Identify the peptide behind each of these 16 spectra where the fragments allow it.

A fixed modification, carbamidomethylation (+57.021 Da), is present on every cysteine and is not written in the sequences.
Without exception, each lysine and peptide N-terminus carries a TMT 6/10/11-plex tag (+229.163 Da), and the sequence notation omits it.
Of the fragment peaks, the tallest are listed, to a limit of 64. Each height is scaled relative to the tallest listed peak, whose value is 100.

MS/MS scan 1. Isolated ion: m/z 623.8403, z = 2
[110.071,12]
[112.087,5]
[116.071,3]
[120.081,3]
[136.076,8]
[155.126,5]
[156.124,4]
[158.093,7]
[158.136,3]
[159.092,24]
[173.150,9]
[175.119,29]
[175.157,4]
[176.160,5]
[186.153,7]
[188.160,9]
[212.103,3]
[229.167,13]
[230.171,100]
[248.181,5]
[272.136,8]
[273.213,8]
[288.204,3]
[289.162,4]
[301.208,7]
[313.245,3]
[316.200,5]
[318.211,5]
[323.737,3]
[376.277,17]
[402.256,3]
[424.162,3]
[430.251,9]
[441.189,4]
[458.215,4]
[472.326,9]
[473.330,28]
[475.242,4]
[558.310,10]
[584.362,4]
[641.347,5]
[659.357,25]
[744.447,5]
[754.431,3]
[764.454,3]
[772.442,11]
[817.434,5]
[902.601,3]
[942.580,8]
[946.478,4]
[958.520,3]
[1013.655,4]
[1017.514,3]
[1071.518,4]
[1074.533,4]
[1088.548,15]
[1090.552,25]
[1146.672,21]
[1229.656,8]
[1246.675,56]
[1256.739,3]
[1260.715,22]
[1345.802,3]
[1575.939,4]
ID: AEQTIWNR [0.99]
Molecular formula: C52[13C]4H88N15[15N]O16; Error: -0.7 ppm; Protein: Mitochondrial tRNA methylthiotransferase CDK5RAP1 (CDK5RAP1, Q96SZ6); Observed mass: 1245.666 Da
Peak identities: y1 175.12, y2 289.16, y3 475.24, y6 817.43, y7 946.48, b1 301.21, b2 430.25, b3 558.31, b4 659.36, b5 772.44, b6 958.52, y1-NH3 158.09, y2-NH3 272.14, y3-NH3 458.22, b4-H2O 641.35, b5-H2O 754.43, a1 273.21, a2 402.26, a5 744.45, prec 1246.68, imm. R-NH3 112.09, imm. W 159.09, tag ion 230.17

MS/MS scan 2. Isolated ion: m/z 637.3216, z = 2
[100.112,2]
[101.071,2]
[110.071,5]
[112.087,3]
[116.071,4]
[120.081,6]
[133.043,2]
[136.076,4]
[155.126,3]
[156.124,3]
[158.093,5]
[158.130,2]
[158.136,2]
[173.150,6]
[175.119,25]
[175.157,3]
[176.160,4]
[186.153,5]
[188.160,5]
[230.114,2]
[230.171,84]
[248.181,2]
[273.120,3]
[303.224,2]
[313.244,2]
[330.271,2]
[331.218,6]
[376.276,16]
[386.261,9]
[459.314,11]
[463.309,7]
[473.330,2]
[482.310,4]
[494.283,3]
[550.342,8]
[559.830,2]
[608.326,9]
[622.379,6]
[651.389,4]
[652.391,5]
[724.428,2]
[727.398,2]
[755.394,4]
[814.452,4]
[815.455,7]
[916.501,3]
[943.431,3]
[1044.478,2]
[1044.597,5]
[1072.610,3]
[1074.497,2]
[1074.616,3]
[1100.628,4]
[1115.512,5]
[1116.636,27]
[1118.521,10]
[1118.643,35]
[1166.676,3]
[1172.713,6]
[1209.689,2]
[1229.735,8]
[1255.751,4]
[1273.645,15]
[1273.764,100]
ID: TYNFTQDR [0.90]
Molecular formula: C53[13C]4H85N14[15N]O18; Error: -1.2 ppm; Protein: Peptide chain release factor 1, mitochondrial (MTRF1, O75570); Observed mass: 1272.629 Da
Peak identities: y1 175.12, y7 943.43, b1 331.22, b2 494.28, b3 608.33, b4 755.39, y1-NH3 158.09, y2-NH3 273.12, a1 303.22, a4 727.40, prec 1273.65, imm. Q 101.07, imm. R-NH3 112.09, imm. F 120.08, imm. Y 136.08, tag ion 230.17

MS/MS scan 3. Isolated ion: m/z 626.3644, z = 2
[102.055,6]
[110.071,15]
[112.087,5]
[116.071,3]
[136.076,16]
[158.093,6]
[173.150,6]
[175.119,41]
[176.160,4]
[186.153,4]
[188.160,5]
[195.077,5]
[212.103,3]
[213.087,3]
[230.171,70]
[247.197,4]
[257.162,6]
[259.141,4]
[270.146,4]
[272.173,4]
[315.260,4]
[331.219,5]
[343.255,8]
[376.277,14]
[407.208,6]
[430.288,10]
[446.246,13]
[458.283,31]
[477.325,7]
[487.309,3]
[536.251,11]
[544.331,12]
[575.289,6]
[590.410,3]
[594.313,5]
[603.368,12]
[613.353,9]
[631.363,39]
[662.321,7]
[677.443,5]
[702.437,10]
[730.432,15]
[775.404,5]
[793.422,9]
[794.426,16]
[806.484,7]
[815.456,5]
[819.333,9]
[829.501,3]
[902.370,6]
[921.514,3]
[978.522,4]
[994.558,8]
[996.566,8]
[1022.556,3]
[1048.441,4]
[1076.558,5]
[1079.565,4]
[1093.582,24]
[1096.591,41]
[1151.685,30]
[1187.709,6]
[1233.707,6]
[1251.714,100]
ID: TDESLTK [0.90]
Molecular formula: C48[13C]8H96N10[15N]2O19; Error: +1.5 ppm; Protein: Chromodomain-helicase-DNA-binding protein 8 (CHD8, Q9HCK8); Observed mass: 1250.714 Da
Peak identities: y1 376.28, y2 477.33, y3 590.41, y4 677.44, y5 806.48, y6 921.51, b1 331.22, b2 446.25, b3 575.29, b4 662.32, b5 775.40, imm. E 102.06, tag ion 230.17

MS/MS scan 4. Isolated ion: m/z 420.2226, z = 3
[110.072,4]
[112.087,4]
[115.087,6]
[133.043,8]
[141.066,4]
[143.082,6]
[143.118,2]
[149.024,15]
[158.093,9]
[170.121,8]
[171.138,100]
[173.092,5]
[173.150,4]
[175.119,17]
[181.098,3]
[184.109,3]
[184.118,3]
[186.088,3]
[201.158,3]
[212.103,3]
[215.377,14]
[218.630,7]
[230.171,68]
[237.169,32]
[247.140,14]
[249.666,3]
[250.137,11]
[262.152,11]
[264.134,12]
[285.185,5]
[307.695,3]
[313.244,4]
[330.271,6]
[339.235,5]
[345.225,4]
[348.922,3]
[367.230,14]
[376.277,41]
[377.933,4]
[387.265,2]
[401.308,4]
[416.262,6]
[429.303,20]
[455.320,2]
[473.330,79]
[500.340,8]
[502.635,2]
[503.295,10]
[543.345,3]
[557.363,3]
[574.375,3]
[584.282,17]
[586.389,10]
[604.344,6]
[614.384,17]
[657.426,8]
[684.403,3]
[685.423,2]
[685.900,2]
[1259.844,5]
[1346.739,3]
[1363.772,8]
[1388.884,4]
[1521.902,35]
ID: HCGATSAGLR [0.90]
Molecular formula: C48[13C]4H88N17[15N]O16S; Error: +0.7 ppm; Protein: Histone-lysine N-methyltransferase 2C (KMT2C, Q8NEZ4); Observed mass: 1257.646 Da
Peak identities: y1 175.12, y3 345.23, y4 416.26, y5 503.30, y6 604.34, b1 367.23, b1^2 184.12, b2^2 264.13, b3 584.28, y1-NH3 158.09, a1 339.24, imm. H 110.07, imm. R-NH3 112.09, imm. C(cam) 133.04, tag ion 230.17

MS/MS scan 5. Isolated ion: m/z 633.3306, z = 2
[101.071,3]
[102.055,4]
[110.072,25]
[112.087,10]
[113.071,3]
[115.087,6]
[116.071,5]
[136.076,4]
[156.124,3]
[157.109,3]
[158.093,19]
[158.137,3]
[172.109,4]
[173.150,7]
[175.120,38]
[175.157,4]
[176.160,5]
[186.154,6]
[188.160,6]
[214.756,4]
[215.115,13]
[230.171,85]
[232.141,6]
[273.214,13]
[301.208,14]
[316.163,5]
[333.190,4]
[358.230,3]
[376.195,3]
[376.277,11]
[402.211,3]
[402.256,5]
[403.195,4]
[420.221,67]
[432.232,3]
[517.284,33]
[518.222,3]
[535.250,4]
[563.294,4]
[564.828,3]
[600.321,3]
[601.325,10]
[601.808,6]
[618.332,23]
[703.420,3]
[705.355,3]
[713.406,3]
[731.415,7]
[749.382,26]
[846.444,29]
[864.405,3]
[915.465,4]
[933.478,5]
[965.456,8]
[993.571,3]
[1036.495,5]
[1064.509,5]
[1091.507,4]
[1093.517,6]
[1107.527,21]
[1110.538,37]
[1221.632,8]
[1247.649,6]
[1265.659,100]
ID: ATDTLDSTGR [0.99]
Molecular formula: C48[13C]4H89N14[15N]O21; Error: +0.4 ppm; Protein: Pseudouridylate synthase TRUB1 (TRUB1, Q8WWH5); Observed mass: 1264.647 Da
Peak identities: y1 175.12, y2 232.14, y3 333.19, y4 420.22, y5 535.25, y7 749.38, y8 864.41, y9 965.46, b1 301.21, b2 402.26, b3 517.28, b4 618.33, b5 731.42, b6 846.44, b7 933.48, y1-H2O 157.11, y1-NH3 158.09, y2-NH3 215.12, y3-NH3 316.16, y4-H2O 402.21, y4-NH3 403.20, y5-NH3 518.22, b4-H2O 600.32, b5-H2O 713.41, b7-H2O 915.47, a1 273.21, a5 703.42, prec 1265.66, imm. R-NH3 112.09, tag ion 230.17

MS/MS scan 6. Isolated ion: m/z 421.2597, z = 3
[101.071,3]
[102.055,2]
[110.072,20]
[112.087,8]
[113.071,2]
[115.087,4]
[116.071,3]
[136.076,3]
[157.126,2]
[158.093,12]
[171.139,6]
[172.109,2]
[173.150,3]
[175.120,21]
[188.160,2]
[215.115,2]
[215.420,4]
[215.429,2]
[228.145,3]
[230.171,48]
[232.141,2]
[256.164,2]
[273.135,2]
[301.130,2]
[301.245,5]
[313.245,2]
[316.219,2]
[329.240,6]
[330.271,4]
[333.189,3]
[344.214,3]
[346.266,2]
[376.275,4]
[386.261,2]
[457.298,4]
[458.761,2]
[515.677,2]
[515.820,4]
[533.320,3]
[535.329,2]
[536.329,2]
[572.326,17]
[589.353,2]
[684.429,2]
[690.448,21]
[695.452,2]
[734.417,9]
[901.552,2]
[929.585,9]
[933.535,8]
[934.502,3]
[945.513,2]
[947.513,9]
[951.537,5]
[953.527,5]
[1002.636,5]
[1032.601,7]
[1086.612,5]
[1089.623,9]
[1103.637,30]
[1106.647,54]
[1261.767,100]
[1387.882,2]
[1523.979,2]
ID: VQDKTGR [0.99]
Molecular formula: C48[13C]8H98N14[15N]2O16; Error: +1.3 ppm; Protein: Prolyl 3-hydroxylase 3 (P3H3, Q8IVL6); Observed mass: 1260.757 Da
Peak identities: y1 175.12, y2 232.14, y3 333.19, y4 690.45, y6 933.54, b1 329.24, b2 457.30, b3 572.33, b4 929.59, b5^2 515.82, y1-NH3 158.09, y2-NH3 215.12, y6-NH3^2 458.76, b6-H2O^2 535.33, a1 301.25, prec 1261.77, imm. Q 101.07, imm. R-NH3 112.09, tag ion 230.17

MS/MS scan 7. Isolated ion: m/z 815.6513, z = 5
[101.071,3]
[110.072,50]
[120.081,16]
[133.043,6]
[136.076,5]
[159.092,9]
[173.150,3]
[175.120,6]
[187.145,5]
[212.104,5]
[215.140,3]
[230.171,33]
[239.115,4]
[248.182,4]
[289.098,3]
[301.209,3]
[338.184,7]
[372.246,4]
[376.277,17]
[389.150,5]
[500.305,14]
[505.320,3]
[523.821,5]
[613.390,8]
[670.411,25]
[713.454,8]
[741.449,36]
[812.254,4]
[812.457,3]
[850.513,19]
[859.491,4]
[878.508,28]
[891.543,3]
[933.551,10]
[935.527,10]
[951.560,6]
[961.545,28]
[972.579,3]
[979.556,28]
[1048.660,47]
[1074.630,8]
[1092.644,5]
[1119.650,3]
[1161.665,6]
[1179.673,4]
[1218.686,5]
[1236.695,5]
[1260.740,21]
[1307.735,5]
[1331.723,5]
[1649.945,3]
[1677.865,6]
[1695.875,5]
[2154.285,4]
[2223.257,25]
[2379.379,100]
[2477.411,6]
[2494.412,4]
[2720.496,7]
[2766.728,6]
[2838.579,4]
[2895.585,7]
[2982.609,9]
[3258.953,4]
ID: AAQIGAHTLSGACLDPGAFKELFPDWKEK [0.99]
Molecular formula: C175[13C]16H297N41[15N]4O50S; Error: -0.5 ppm; Protein: Electron transfer flavoprotein-ubiquinone oxidoreductase, mitochondrial (ETFDH, Q16134); Observed mass: 4073.220 Da
Peak identities: y1 376.28, y2 505.32, y4 1048.66, y6 1260.74, y9 1649.95, y14 2379.38, y15 2494.41, y18 2838.58, y19 2895.59, y20 2982.61, b1 301.21, b2 372.25, b3 500.31, b4 613.39, b5 670.41, b6 741.45, b7 878.51, b8 979.56, b9 1092.64, b10 1179.67, b11 1236.70, b12 1307.74, b15 1695.88, b8-H2O 961.55, b9-H2O 1074.63, b10-H2O 1161.67, b11-H2O 1218.69, b15-H2O 1677.87, a6 713.45, a7 850.51, a8 951.56, prec-NH3^5 812.25, internal-TL-CO 187.15, internal-TL 215.14, internal-HT 239.12, internal-GAC 289.10, internal-CLD 389.15, internal-PGAFKE 859.49, imm. Q 101.07, imm. H 110.07, imm. F 120.08, imm. C(cam) 133.04, imm. W 159.09, tag ion 230.17, prec-NH3^5 M+1 812.46

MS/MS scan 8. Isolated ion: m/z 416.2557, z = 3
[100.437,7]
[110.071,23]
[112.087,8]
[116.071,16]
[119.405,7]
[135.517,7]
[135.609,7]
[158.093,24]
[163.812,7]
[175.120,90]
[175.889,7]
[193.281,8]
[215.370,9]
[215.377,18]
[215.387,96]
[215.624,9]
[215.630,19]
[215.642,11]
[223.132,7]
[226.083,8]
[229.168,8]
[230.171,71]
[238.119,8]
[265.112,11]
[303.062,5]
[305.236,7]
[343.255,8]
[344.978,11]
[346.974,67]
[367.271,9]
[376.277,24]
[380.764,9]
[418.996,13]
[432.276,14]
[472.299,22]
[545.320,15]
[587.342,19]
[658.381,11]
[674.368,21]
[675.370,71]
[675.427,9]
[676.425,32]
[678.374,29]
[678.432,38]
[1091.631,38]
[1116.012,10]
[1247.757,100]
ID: none found
Observed mass: 1245.745 Da

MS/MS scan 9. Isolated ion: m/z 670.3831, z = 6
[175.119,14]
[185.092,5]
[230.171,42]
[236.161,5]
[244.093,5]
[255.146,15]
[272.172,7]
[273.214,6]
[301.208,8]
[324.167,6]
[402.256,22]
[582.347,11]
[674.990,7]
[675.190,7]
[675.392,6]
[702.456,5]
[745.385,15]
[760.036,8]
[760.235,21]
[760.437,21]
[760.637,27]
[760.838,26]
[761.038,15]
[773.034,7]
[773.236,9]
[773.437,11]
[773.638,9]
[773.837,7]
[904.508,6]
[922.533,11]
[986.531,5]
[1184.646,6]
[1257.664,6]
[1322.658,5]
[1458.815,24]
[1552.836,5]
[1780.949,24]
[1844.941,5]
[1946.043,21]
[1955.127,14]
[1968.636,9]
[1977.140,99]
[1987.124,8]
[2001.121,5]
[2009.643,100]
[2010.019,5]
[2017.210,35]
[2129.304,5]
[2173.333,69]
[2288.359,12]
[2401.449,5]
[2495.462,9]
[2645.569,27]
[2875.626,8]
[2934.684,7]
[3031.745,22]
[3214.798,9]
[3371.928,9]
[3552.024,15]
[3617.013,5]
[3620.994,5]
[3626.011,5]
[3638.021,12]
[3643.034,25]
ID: ATPM(ox)PSRPSTTPFIDKKPTSAKPSSTTPR [0.90]
Molecular formula: C166[13C]16H302N42[15N]4O52S; Error: +0.2 ppm; Protein: Microtubule-associated protein 4 (MAP4, P27816); Observed mass: 4016.255 Da
Peak identities: y1 175.12, y2 272.17, y7 745.39, y12 1458.82, y14 2173.33, y15 2288.36, y16 2401.45, y18 2645.57, y21 2934.68, y22 3031.75, y25 3371.93, b1 301.21, b2 402.26, b7 986.53, b15 1844.94, y2-NH3 255.15, y27-CH4SO 3552.02, b4-CH4SO 582.35, b7-CH4SO 922.53, b13-CH4SO 1552.84, b15-CH4SO 1780.95, b17-CH4SO 2495.46, a1 273.21, tag ion 230.17

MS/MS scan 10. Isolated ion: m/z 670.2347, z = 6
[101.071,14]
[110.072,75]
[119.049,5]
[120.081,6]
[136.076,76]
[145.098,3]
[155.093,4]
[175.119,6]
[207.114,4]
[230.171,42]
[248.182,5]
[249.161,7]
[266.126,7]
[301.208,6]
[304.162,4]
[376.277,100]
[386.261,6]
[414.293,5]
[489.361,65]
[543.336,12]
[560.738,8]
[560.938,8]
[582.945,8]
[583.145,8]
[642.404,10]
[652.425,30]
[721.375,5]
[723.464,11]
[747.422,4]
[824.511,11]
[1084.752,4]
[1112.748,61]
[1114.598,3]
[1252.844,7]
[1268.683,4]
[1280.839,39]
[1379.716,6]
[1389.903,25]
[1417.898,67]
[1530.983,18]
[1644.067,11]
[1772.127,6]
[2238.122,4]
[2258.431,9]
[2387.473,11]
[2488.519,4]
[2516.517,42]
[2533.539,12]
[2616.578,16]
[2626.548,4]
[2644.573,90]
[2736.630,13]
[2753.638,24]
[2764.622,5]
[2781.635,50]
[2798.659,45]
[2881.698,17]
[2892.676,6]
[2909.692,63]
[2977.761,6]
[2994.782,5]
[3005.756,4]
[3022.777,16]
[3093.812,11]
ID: ALEVIKPAHILQEKEEQHQLAVTAYLK [0.99]
Molecular formula: C173[13C]16H311N41[15N]4O49; Error: -0.0 ppm; Protein: Eukaryotic translation initiation factor 3 subunit A (EIF3A, Q14152); Observed mass: 4015.365 Da
Peak identities: y1 376.28, y2 489.36, y3 652.43, y4 723.46, y5 824.51, b1 301.21, b2 414.29, b3 543.34, b4 642.40, b6 1112.75, b8 1280.84, b9 1417.90, b10 1530.98, b11 1644.07, b12 1772.13, b14 2258.43, b15 2387.47, b16 2516.52, b17 2644.57, b18 2781.64, b19 2909.69, b20 3022.78, b21 3093.81, b17-H2O 2626.55, b18-NH3 2764.62, b19-NH3 2892.68, b20-NH3 3005.76, a6 1084.75, a8 1252.84, a9 1389.90, a16 2488.52, a17 2616.58, a18 2753.64, a19 2881.70, a20 2994.78, internal-QH 266.13, imm. Q 101.07, imm. H 110.07, imm. Y 136.08, tag ion 230.17

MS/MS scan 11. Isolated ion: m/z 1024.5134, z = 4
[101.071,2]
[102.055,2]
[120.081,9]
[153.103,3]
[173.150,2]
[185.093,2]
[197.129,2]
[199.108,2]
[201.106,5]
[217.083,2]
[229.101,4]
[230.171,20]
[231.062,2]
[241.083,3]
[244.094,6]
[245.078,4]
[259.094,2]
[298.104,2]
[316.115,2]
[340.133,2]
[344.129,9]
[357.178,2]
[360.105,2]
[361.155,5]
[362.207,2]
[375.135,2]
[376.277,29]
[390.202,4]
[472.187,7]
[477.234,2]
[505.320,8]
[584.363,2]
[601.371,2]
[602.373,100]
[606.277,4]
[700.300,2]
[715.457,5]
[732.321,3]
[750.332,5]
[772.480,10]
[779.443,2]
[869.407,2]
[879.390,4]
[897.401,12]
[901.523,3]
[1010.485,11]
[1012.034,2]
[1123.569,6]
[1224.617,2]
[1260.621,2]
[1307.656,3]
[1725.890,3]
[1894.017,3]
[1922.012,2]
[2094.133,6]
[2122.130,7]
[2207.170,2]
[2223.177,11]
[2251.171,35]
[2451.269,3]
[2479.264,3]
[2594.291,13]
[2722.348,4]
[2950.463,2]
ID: CSEGSFLLTTFPRPVTVEPMDQLDDEEGLPEK [0.99]
Molecular formula: C174[13C]8H286N40[15N]2O60S2; Error: -0.6 ppm; Protein: Non-POU domain-containing octamer-binding protein (NONO, Q15233); Observed mass: 4094.024 Da
Peak identities: y1 376.28, y2 505.32, y3 602.37, y4 715.46, y5 772.48, y6 901.52, y9 1260.62, b1 390.20, b2 477.23, b3 606.28, b5 750.33, b6 897.40, b7 1010.49, b8 1123.57, b9 1224.62, b13 1725.89, b15 1922.01, b16^2 1012.03, b17 2122.13, b18 2251.17, b20 2479.26, b21 2594.29, b22 2722.35, b24 2950.46, y3-H2O 584.36, b5-H2O 732.32, b6-H2O 879.39, b10-H2O 1307.66, a1 362.21, a6 869.41, a15 1894.02, a17 2094.13, a18 2223.18, a20 2451.27, internal-PV 197.13, internal-PM-CO 201.11, internal-SE 217.08, internal-PM 229.10, internal-DD 231.06, internal-EE-H2O 241.08, internal-DQ 244.09, internal-DE 245.08, internal-EE 259.09, internal-EEG-H2O 298.10, internal-EEG 316.12, internal-PMD 344.13, internal-DQL 357.18, internal-DDE 360.11, internal-MDQ 375.14, internal-PMDQ 472.19, internal-PMDQLD 700.30, imm. Q 101.07, imm. E 102.06, imm. F 120.08, tag ion 230.17

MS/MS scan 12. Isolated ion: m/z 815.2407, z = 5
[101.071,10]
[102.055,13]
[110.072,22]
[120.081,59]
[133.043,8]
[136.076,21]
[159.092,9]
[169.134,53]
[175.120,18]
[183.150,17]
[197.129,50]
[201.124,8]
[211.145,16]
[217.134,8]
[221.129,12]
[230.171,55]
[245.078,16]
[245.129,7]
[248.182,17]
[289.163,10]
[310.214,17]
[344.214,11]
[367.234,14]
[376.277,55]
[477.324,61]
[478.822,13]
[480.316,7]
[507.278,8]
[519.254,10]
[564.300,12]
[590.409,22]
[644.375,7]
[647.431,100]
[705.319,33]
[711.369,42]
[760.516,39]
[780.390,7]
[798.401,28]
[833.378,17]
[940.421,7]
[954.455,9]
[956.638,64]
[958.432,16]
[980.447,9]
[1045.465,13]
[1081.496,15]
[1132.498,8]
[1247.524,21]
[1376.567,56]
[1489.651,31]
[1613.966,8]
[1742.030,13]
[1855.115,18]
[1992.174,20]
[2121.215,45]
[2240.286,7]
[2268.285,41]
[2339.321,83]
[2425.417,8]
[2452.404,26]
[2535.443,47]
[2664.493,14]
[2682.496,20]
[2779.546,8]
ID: NQITQLESLKQLHEFAITEPLVTFQGETENR [0.99]
Molecular formula: C175[13C]8H293N45[15N]2O57; Error: -0.3 ppm; Protein: Centrosomal protein of 55 kDa (CEP55, Q53EZ4); Observed mass: 4071.167 Da
Peak identities: y1 175.12, y2 289.16, y4 519.25, y6 705.32, y7 833.38, y8 980.45, y9 1081.50, b1 344.21, b10 1613.97, b11 1742.03, b12 1855.12, b13 1992.17, b14 2121.22, b15 2268.29, b16 2339.32, b17 2452.40, b19 2682.50, b20 2779.55, b18-H2O 2535.44, b19-H2O 2664.49, a15 2240.29, internal-PLV 310.21, imm. Q 101.07, imm. E 102.06, imm. H 110.07, imm. F 120.08, tag ion 230.17

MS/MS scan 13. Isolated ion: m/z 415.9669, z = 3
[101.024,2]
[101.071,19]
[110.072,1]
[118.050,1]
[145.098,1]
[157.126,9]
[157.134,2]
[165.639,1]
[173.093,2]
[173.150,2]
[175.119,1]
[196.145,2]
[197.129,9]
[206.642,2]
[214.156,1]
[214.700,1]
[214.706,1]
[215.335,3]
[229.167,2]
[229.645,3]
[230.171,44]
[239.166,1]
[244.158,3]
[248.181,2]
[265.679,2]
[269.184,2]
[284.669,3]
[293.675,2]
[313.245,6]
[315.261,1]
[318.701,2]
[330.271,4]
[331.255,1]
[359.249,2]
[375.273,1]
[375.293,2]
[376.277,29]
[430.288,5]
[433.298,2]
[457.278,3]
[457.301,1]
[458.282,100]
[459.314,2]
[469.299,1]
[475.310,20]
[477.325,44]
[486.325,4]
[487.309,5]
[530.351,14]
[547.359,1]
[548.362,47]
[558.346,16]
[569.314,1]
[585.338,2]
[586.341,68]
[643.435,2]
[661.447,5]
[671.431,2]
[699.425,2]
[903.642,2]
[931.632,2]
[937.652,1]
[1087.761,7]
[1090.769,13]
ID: none found
Observed mass: 1244.879 Da

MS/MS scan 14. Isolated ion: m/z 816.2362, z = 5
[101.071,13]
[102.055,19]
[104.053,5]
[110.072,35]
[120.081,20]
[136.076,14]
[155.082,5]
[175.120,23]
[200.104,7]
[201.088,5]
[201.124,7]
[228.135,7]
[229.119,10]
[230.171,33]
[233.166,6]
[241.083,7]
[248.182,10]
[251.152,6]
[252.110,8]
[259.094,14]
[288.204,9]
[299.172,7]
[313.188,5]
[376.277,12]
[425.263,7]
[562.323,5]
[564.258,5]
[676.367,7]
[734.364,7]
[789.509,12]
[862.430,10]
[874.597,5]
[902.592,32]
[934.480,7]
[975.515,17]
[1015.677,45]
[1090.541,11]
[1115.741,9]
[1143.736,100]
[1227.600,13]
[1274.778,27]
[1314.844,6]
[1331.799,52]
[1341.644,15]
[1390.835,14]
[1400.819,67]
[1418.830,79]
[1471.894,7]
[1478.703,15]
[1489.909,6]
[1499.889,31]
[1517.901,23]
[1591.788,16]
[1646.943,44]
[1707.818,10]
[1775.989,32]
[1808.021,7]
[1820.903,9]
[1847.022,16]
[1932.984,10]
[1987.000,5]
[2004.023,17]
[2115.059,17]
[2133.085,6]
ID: KMALIQMGSVEEAVQALIDLHNHDLGENHHLR [0.99]
Molecular formula: C171[13C]8H292N50[15N]2O52S2; Error: -0.2 ppm; Protein: Polypyrimidine tract-binding protein 1 (PTBP1, P26599); Observed mass: 4076.145 Da
Peak identities: y1 175.12, y2 288.20, y3 425.26, y4 562.32, y5 676.37, y7 862.43, y8 975.52, y9 1090.54, y10 1227.60, y11 1341.64, y12 1478.70, y13 1591.79, y16 1932.98, y17 2004.02, b3 789.51, b4 902.59, b5 1015.68, b6 1143.74, b7 1274.78, b8 1331.80, b9 1418.83, b10 1517.90, b11 1646.94, b12 1775.99, b13 1847.02, y17-NH3 1987.00, y18-NH3 2115.06, b9-H2O 1400.82, b10-H2O 1499.89, a4 874.60, a6 1115.74, a9 1390.84, a10 1489.91, internal-QA 200.10, internal-EA 201.09, internal-VE-CO 201.12, internal-VQ 228.14, internal-VE 229.12, internal-EE-H2O 241.08, internal-LH 251.15, internal-HN 252.11, internal-EE 259.09, internal-AVQ 299.17, internal-QAL 313.19, imm. Q 101.07, imm. E 102.06, imm. M 104.05, imm. H 110.07, tag ion 230.17

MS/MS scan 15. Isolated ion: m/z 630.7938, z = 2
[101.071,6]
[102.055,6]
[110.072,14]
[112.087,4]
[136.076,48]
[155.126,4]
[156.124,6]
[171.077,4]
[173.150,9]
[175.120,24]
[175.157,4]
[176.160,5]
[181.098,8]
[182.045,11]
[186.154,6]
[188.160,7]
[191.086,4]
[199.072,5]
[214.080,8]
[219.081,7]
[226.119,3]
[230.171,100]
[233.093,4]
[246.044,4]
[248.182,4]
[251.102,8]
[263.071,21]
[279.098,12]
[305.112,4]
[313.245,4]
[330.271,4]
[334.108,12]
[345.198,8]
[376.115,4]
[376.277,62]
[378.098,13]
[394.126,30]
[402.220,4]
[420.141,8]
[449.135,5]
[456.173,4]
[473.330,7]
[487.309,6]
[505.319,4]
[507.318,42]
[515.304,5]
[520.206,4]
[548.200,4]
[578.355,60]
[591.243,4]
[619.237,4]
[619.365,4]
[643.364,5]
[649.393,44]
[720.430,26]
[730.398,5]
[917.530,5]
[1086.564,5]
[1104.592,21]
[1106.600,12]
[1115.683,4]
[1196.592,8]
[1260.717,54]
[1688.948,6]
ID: no reliable match
Observed mass: 1259.573 Da

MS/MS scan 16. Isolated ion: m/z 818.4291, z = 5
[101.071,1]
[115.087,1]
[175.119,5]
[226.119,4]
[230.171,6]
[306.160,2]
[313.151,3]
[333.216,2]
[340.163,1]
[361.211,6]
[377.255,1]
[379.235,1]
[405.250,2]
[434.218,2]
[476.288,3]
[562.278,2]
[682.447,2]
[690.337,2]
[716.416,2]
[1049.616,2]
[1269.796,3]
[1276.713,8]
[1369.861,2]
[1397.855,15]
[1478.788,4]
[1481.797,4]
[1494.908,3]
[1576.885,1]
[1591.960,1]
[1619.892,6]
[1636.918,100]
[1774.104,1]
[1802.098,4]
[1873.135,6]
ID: ISQSAPVKQPPPLAPQSPQGGVMGGSNSNQQQQMR [0.90]
Molecular formula: C167[13C]8H289N51[15N]2O55S2; Error: -0.1 ppm; Protein: Transcriptional coactivator YAP1 (YAP1, P46937); Observed mass: 4087.109 Da
Peak identities: y1 175.12, y2 306.16, y3 434.22, y4 562.28, y5 690.34, b5 716.42, b8 1269.80, b9 1397.86, b10 1494.91, b11 1591.96, b13 1802.10, b14 1873.14, a9 1369.86, a13 1774.10, internal-PQS 313.15, internal-PQGG 340.16, internal-PPLA 379.24, internal-PPPL 405.25, internal-PPPLA 476.29, internal-PVKQ 682.45, imm. Q 101.07, tag ion 230.17

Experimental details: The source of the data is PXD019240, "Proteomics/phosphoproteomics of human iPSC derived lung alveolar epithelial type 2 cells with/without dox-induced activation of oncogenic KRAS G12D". Taxonomy: Homo sapiens. Tryptic digestion, TMT 10-plex labelling of eight samples, pooling, basic reversed-phase HPLC into 12 fractions; each fraction analysed directly for proteome and after phosphopeptide enrichment; HCD on Q Exactive HF-X; MaxQuant/Andromeda peak lists. Proteolysis was carried out with trypsin. Tandem mass spectra were obtained on Q Exactive HF-X. The peak lists were processed by MaxQuant, which moves fragments of known charge to their 1+ m/z.